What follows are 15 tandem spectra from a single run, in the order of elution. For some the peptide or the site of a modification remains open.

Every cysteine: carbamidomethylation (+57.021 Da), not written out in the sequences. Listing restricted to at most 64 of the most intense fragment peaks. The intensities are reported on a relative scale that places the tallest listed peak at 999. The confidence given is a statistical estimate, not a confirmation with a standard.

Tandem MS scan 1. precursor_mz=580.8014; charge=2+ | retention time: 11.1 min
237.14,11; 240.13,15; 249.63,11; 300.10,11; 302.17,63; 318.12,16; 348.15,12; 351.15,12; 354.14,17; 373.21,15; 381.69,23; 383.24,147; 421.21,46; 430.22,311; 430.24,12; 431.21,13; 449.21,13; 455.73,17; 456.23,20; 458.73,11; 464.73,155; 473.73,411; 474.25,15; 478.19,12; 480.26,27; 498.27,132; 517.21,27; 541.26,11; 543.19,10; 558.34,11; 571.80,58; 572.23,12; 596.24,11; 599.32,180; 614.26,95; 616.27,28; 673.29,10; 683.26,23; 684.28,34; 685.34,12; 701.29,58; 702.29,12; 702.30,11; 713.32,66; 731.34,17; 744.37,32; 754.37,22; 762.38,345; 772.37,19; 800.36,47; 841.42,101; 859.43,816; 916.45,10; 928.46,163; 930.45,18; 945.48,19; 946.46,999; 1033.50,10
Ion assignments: 237.14 [internal-HV] | 302.17 [b3] | 381.69 [y6²⁺] | 383.24 [y3] | 421.21 [y7-H2O²⁺] | 430.22 [y7²⁺] | 449.21 [b8-H2O²⁺] | 464.73 [y8-H2O²⁺] | 473.73 [y8²⁺] | 480.26 [y4-H2O] | 498.27 [y4] | 571.80 [prec-H2O²⁺] | 599.32 [y5] | 614.26 [internal-PYTN[Deamidated]H] | 713.32 [internal-PYTN[Deamidated]HV] | 744.37 [y6-H2O] | 762.38 [y6] | 841.42 [y7-H2O] | 859.43 [y7] | 928.46 [y8-H2O] | 946.46 [y8]
Proposed sequence: TISPYTN[Deamidated]HVK
Confidence in the match: firm
Monoisotopic mass: 1159.5873 Da; Precursor mass error: +0.8 ppm; Backbone bonds with an ion: 6 of 9; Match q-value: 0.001; Protein match: glucan 1,3-beta-glucosidase (DAPK24_019460, A0AAV5R418)

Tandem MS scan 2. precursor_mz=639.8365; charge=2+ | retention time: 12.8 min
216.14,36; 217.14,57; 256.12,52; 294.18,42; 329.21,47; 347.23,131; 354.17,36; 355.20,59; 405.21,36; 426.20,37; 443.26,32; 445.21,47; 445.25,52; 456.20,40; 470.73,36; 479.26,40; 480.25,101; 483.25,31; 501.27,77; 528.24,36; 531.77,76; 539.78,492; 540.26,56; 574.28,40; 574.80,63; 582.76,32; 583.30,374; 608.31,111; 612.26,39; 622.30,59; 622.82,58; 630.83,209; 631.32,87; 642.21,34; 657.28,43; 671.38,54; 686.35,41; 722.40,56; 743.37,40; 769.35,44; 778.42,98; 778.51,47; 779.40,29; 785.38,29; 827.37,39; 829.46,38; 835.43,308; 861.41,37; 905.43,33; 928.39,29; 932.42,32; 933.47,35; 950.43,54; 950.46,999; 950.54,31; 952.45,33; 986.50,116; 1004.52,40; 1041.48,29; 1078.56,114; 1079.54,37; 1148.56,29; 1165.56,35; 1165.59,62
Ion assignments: 216.14 [internal-SK] | 294.18 [y2] | 329.21 [b3] | 405.21 [y3-H2O] | 480.25 [y4] | 483.25 [b5-H2O] | 501.27 [b5] | 539.78 [y10²⁺] | 574.28 [y11-H2O²⁺] | 574.80 [y11-NH3²⁺] | 583.30 [y11²⁺] | 608.31 [y5] | 630.83 [prec-H2O²⁺] | 631.32 [prec-NH3²⁺] | 671.38 [b7] | 778.42 [y7] | 835.43 [y8] | 950.46 [y9] | 1078.56 [y10] | 1148.56 [y11-NH3] | 1165.59 [y11]
Proposed sequence: LSKN[Deamidated]GGIQGEFK
Confidence in the match: firm
Monoisotopic mass: 1277.6616 Da; Precursor mass error: -2.4 ppm; Backbone bonds with an ion: 8 of 11; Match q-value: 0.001; Protein match: Pst1 protein (DAPK24_026430, A0AAV5R3F3)

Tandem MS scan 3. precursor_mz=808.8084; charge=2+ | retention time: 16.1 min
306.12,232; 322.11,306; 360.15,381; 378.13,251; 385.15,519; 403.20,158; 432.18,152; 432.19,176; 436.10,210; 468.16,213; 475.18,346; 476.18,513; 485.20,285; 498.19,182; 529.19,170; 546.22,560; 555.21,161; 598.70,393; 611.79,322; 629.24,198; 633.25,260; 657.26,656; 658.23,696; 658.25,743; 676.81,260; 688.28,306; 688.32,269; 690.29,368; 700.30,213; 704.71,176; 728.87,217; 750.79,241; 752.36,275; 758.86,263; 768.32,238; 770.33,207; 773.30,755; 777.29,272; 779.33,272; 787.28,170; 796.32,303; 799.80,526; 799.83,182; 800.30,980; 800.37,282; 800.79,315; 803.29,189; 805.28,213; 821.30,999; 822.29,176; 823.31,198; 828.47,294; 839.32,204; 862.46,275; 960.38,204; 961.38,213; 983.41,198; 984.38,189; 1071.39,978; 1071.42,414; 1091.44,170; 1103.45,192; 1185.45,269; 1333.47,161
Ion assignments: 378.13 [internal-DFD] | 385.15 [y3] | 475.18 [internal-PDFD] | 529.19 [internal-DSYY] | 546.22 [b5] | 633.25 [b6] | 658.25 [y6] | 768.32 [a7] | 773.30 [y13²⁺] | 796.32 [b7] | 799.80 [prec-H2O²⁺] | 800.30 [prec-NH3²⁺] | 803.29 [y7-H2O] | 821.30 [y7] | 984.38 [y8] | 1071.39 [y9] | 1103.45 [b10] | 1333.47 [y11]
Proposed sequence: APDFDSYYGSENN[Deamidated]H
Confidence in the match: tentative
Lower-ranked matches: APDFDSYYGSEN[Deamidated]NH (speculative)
Protein match: Peptidase A1 domain-containing protein (DAPK24_013060, A0AAV5QZR7)

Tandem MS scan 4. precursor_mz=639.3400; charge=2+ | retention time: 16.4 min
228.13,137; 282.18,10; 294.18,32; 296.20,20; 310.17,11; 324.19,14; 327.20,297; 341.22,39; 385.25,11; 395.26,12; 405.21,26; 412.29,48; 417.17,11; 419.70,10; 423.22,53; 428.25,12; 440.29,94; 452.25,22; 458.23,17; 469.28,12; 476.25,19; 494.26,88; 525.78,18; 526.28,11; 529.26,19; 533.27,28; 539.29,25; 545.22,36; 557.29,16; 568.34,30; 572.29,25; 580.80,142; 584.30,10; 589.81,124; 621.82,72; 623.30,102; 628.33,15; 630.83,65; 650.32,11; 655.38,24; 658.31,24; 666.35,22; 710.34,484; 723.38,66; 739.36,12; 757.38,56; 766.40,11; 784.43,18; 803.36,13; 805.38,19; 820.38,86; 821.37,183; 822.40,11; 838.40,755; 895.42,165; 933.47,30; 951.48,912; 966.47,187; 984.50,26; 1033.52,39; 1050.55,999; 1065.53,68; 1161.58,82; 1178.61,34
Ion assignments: 228.13 [b2] | 294.18 [y2] | 310.17 [b3-NH3] | 327.20 [b3] | 341.22 [internal-QVI] | 405.21 [y3-H2O] | 412.29 [a4] | 419.70 [y7²⁺] | 423.22 [y3] | 428.25 [internal-VIQS] | 440.29 [b4] | 469.28 [internal-QVIQ] | 476.25 [y8²⁺] | 494.26 [y4] | 525.78 [y9²⁺] | 568.34 [b5] | 580.80 [y10-H2O²⁺] | 589.81 [y10²⁺] | 623.30 [y5] | 630.83 [prec-NH3²⁺] | 655.38 [b6] | 710.34 [y6] | 766.40 [b7-H2O] | 784.43 [b7] | 820.38 [y7-H2O] | 821.37 [y7-NH3] | 838.40 [y7] | 933.47 [y8-H2O] | 951.48 [y8] | 984.50 [b9] | 1033.52 [y9-NH3] | 1050.55 [y9] | 1161.58 [y10-NH3] | 1178.61 [y10]
Proposed sequence: VQVIQSEAEFK
Confidence in the match: firm
Monoisotopic mass: 1276.6663 Da; Precursor mass error: -0.7 ppm; Backbone bonds with an ion: 9 of 10; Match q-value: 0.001; Protein match: Thioredoxin (DAPK24_037290, A0AAV5R6G2)

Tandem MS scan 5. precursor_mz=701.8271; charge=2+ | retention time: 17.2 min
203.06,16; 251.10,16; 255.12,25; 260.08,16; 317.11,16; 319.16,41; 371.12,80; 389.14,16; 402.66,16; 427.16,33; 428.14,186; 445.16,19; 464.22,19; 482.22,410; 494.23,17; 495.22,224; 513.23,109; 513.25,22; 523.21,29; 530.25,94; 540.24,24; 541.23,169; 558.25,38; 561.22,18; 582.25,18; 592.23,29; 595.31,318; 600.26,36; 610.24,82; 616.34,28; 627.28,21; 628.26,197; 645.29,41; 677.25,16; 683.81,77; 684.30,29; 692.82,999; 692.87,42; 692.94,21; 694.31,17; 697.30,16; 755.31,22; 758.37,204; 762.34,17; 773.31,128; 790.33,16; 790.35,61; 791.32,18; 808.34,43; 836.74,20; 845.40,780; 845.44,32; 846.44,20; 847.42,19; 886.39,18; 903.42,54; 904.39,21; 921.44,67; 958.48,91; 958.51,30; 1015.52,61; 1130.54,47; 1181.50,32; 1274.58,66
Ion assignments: 251.10 [internal-SY] | 317.11 [internal-GSN[Deamidated]G] | 319.16 [y3] | 371.12 [b4-NH3] | 427.16 [b5-H2O] | 428.14 [b5-NH3] | 445.16 [b5] | 464.22 [y4-H2O] | 482.22 [y4] | 530.25 [a6] | 540.24 [b6-H2O] | 541.23 [b6-NH3] | 558.25 [b6] | 595.31 [y5] | 627.28 [b7-H2O] | 628.26 [b7-NH3] | 645.29 [b7] | 692.82 [prec-H2O²⁺] | 758.37 [y6] | 790.33 [b8-H2O] | 791.32 [b8-NH3] | 808.34 [b8] | 845.40 [y7] | 903.42 [b9-H2O] | 904.39 [b9-NH3] | 921.44 [b9] | 958.48 [y8] | 1015.52 [y9] | 1130.54 [y10] | 1181.50 [b11-H2O] | 1274.58 [y12]
Proposed sequence: QGSN[Deamidated]GISYIYDGK
Confidence in the match: firm
Monoisotopic mass: 1401.6412 Da; Precursor mass error: -1.1 ppm; Backbone bonds with an ion: 9 of 12; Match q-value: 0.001; Protein match: Crh-like protein (DAPK24_027260, A0AAV5R6C8)

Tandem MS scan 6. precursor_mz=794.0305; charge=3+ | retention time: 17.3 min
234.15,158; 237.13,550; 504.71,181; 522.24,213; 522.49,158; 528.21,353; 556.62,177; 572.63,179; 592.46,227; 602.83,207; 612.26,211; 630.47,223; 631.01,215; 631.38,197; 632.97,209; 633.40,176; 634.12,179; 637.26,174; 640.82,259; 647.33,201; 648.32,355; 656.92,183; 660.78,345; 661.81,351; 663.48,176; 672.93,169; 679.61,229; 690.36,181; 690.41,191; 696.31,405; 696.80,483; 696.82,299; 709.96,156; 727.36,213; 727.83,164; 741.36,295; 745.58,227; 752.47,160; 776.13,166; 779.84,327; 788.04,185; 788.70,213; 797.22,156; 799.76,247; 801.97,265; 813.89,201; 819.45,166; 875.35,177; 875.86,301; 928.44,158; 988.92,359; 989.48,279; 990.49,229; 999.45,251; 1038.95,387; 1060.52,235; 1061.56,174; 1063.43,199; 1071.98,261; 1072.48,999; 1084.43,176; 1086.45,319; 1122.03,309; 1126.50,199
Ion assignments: 234.15 [y2] | 237.13 [b2] | 528.21 [b4] | 631.38 [y7] | 660.78 [b11²⁺] | 696.31 [b12²⁺] | 696.80 [b12²⁺ isotope] | 788.04 [prec-H2O³⁺] | 875.35 [b16²⁺] | 988.92 [b19²⁺] | 989.48 [y11] | 1060.52 [y12] | 1072.48 [y21²⁺] | 1086.45 [b9] | 1122.03 [y22²⁺]
Proposed sequence: HVMCVESGWPHAGDAN[Deamidated]GVAVASK
Confidence in the match: fair

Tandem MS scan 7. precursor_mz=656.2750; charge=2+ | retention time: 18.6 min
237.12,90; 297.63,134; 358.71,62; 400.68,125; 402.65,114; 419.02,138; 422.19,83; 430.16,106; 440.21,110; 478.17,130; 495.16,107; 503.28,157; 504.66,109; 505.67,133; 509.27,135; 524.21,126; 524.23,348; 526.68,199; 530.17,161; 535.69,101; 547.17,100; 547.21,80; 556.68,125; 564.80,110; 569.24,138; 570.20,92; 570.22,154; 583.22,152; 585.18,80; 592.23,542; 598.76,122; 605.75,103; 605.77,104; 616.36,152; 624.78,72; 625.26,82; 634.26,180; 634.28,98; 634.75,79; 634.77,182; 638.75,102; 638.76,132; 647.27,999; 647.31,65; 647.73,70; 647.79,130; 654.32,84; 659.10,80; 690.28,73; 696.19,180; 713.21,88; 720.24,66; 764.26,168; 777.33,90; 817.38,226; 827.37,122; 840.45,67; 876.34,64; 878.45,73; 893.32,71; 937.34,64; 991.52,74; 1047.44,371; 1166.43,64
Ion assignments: none
Proposed sequence: not identified

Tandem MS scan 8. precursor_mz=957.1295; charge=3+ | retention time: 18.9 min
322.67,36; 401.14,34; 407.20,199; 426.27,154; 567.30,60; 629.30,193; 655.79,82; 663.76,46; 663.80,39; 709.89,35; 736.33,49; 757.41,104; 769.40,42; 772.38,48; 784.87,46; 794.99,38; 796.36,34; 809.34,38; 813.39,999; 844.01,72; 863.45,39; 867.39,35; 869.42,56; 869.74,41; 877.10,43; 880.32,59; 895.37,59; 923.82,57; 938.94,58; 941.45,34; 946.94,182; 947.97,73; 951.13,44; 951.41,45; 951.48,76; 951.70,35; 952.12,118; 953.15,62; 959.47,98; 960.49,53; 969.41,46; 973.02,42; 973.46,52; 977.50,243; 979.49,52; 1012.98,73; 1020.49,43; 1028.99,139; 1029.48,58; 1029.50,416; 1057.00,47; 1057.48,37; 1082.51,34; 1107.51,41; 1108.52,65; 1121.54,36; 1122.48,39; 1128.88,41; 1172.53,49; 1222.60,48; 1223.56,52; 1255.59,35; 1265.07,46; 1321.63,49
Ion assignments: 407.20 [y7²⁺] | 426.27 [b4] | 629.30 [y5] | 663.80 [y12²⁺] | 757.41 [b7] | 796.36 [y7-NH3] | 813.39 [y7] | 946.94 [y18²⁺] | 951.13 [prec-H2O³⁺] | 959.47 [b9-H2O] | 977.50 [b9] | 1057.00 [y20²⁺] | 1107.51 [y21²⁺] | 1321.63 [y25²⁺]
Proposed sequence: NIVVTETGYPNGGIQN[Deamidated]GNNIPSPDNQR
Confidence in the match: tentative
Lower-ranked matches: NIVVTETGYPN[Deamidated]GGIQNGNNIPSPDNQR (speculative); NIVVTETGYPNGGIQNGN[Deamidated]NIPSPDNQR (speculative); NIVVTETGYPNGGIQNGNN[Deamidated]IPSPDNQR (speculative)
Protein match: Glucan endo-1,3-beta-D-glucosidase (DAPK24_024300, A0AAV5R3K2)

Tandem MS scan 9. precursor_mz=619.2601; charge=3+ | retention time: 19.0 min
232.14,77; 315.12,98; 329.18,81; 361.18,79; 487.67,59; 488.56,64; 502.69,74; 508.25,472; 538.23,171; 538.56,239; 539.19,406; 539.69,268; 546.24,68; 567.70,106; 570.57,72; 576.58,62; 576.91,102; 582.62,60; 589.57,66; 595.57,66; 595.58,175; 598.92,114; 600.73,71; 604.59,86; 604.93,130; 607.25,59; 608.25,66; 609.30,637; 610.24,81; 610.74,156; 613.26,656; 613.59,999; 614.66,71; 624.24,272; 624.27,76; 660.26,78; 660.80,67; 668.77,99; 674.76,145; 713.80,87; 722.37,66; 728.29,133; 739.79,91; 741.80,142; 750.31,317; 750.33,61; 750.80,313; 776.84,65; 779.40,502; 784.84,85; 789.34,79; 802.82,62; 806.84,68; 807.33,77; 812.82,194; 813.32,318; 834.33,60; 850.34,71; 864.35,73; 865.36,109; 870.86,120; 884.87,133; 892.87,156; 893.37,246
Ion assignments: 232.14 [y2] | 361.18 [y3] | 508.25 [y4] | 538.23 [y14³⁺] | 538.56 [y14³⁺ isotope] | 595.58 [y16³⁺] | 609.30 [y5] | 613.26 [prec-H2O³⁺] | 613.59 [prec-NH3³⁺] | 660.26 [y12-NH3²⁺] | 668.77 [y12²⁺] | 722.37 [y6] | 741.80 [y13-NH3²⁺] | 750.31 [y13²⁺] | 779.40 [y7] | 806.84 [y14²⁺] | 807.33 [y14²⁺ isotope] | 864.35 [y15²⁺] | 892.87 [y16²⁺] | 893.37 [y16²⁺ isotope]
Proposed sequence: AGDIYSTSEDGLTFEGR and a calcium ion in place of two protons (+37.947 Da), position not fixed by the fragments
Confidence in the match: good
Protein match: Uncharacterized protein (DAPK24_051880, A0AAV5RB62)

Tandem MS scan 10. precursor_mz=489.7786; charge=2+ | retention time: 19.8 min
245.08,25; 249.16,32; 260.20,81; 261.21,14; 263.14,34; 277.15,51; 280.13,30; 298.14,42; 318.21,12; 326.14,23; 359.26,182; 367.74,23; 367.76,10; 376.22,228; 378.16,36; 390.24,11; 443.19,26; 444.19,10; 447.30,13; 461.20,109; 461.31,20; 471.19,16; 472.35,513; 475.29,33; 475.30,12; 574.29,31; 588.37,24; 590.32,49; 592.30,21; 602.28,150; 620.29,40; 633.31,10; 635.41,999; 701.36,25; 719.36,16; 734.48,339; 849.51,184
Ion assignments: 245.08 [b2] | 260.20 [y2] | 263.14 [internal-VY] | 318.21 [y5²⁺] | 326.14 [b3-H2O] | 359.26 [y3] | 367.74 [y6²⁺] | 376.22 [internal-VYL] | 378.16 [internal-DVY] | 472.35 [y4] | 475.29 [internal-VYLV] | 592.30 [a5] | 602.28 [b5-H2O] | 620.29 [b5] | 635.41 [y5] | 701.36 [b6-H2O] | 719.36 [b6] | 734.48 [y6] | 849.51 [y7]
Proposed sequence: EDVYLVIK
Confidence in the match: firm
Monoisotopic mass: 977.5433 Da; Precursor mass error: -0.7 ppm; Backbone bonds with an ion: 6 of 7; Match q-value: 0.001; Protein match: DUF7907 domain-containing protein (DAPK24_023730, A0AAV5R2M8)

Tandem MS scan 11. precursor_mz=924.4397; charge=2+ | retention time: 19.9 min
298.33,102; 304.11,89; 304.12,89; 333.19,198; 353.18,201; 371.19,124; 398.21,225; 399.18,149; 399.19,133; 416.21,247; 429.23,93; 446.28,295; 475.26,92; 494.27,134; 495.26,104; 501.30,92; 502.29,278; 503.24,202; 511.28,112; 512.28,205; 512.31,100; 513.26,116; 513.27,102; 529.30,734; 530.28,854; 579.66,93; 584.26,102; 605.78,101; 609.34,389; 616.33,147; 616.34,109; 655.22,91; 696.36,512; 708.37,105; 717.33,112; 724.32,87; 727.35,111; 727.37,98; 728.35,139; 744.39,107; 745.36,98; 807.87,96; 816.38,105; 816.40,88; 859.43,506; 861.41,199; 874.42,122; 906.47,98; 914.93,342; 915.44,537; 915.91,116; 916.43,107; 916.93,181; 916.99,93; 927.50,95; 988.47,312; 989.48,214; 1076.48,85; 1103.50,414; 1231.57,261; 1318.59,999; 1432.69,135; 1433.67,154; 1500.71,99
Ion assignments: 333.19 [y3] | 398.21 [b4-H2O] | 399.19 [b4-NH3] | 416.21 [b4] | 446.28 [y4] | 501.30 [a5] | 511.28 [b5-H2O] | 512.28 [b5-H2O isotope] | 529.30 [b5] | 609.34 [y5] | 616.33 [b6] | 696.36 [y6] | 727.35 [b7-NH3] | 728.35 [b7-NH3 isotope] | 744.39 [b7] | 807.87 [y14-NH3²⁺] | 816.40 [y14²⁺] | 859.43 [b8] | 914.93 [prec-H2O²⁺] | 915.44 [prec-NH3²⁺] | 988.47 [b9] | 1103.50 [y9] | 1231.57 [y10] | 1318.59 [y11]
Proposed sequence: TNSLISQDEYSYISAR selected as M+1
Confidence in the match: good
Monoisotopic mass: 1845.8745 Da; Backbone bonds with an ion: 11 of 15; Protein match: Lysophospholipase (DAPK24_053090, A0AAV5RBU4)

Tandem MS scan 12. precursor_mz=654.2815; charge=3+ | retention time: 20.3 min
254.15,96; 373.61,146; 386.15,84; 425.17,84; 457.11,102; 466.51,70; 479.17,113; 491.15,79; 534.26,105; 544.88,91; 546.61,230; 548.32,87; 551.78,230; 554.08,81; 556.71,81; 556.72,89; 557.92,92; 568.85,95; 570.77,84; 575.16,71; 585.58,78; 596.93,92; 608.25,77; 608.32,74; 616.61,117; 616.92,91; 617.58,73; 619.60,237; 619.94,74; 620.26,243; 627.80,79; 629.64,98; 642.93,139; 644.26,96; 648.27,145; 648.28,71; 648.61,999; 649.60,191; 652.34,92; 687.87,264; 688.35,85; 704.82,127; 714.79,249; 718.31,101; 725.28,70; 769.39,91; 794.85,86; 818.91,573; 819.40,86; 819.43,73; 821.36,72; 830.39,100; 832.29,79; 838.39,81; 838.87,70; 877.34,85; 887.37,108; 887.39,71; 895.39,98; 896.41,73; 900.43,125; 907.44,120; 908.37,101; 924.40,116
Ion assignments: 534.26 [y4] | 551.78 [y10²⁺] | 608.32 [y11²⁺] | 648.61 [prec-NH3³⁺] | 794.85 [y14²⁺] | 895.39 [y16²⁺]
Proposed sequence: NGNSYGDIPVGTVDSWNK + a calcium ion in place of two protons (+37.947 Da) (site open)
Confidence in the match: tentative

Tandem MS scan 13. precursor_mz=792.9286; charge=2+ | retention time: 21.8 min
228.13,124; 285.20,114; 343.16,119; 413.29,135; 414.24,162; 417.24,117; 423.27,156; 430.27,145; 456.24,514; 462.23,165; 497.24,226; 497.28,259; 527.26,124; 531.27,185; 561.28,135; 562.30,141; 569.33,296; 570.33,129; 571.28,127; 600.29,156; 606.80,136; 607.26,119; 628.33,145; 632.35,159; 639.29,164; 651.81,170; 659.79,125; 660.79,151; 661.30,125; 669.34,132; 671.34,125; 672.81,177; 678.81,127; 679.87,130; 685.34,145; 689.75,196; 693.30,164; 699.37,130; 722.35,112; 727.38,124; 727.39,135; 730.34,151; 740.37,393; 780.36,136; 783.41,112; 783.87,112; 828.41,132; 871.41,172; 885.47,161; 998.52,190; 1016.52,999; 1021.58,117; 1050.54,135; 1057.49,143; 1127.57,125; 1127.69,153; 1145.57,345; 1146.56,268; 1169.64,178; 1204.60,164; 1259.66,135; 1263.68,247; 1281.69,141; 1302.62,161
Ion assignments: 456.24 [internal-NVLE] | 569.33 [b5] | 600.29 [internal-PKDSAT] | 632.35 [b12-H2O²⁺] | 727.38 [b14²⁺] | 998.52 [y10-H2O] | 1016.52 [y10] | 1050.54 [b10-NH3] | 1127.57 [y11-H2O] | 1145.57 [y11] | 1263.68 [b12-H2O] | 1281.69 [b12]
Proposed sequence: LNVLEPKDSATLN[Deamidated]GI
Confidence in the match: tentative

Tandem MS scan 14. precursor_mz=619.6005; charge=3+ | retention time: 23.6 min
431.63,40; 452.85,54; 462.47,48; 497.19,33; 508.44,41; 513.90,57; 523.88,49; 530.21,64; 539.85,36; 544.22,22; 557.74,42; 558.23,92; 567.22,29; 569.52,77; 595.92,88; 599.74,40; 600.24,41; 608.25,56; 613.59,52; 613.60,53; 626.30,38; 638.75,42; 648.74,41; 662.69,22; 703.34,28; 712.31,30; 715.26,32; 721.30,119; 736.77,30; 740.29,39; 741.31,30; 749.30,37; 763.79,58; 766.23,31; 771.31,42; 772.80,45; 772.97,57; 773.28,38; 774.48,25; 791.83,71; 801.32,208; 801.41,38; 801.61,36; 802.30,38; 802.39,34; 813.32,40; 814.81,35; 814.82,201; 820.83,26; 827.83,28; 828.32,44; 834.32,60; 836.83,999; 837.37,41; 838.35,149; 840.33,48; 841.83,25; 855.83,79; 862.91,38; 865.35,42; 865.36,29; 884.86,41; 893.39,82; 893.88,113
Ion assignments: none
Proposed sequence: no confident match

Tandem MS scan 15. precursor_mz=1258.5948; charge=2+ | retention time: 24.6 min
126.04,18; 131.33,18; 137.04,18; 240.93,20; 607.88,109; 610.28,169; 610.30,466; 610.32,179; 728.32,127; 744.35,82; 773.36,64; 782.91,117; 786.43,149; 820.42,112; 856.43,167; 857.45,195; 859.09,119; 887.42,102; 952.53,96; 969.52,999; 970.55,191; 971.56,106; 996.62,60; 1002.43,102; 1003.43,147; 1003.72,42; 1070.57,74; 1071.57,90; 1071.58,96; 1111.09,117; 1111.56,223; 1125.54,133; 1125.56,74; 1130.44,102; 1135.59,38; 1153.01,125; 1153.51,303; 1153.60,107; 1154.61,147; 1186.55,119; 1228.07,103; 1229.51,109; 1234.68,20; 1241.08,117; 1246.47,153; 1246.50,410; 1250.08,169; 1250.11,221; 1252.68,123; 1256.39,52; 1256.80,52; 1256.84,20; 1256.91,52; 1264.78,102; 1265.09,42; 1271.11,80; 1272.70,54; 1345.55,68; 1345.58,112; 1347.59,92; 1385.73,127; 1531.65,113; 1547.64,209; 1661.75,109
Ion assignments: 610.30 [y4] | 773.36 [y5] | 856.43 [b9] | 887.42 [y6] | 969.52 [b10] | 1002.43 [y7] | 1070.57 [b11] | 1071.58 [b11 isotope] | 1153.60 [b12-H2O] | 1154.61 [b12-H2O isotope] | 1246.50 [y9] | 1250.08 [prec-NH3²⁺] | 1252.68 [b13-H2O] | 1345.58 [y10] | 1385.73 [b14] | 1547.64 [y12]
Proposed sequence: IVGAGSEELLTTVDEDNYYNWK
Confidence in the match: good
Monoisotopic mass: 2515.1755 Da; Precursor mass error: -0.2 ppm; Backbone bonds with an ion: 10 of 21; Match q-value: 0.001; Protein match: Glucosidase (DAPK24_055130, A0AAV5RC91)

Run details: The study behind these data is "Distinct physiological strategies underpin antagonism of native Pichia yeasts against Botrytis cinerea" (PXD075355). The study covers Pichia kudriavzevii and Pichia kluyveri. Tryptic peptides (200 ng) separated on nanoElute C18 column with 20-min gradient; timsTOF Pro 2, DDA-PASEF, m/z 100–1700, label-free; identification with PEAKS. Sample conditions: material: cells from culture; treatment: mono-culture. Proteins were digested with trypsin. Spectra were acquired on timsTOF Pro.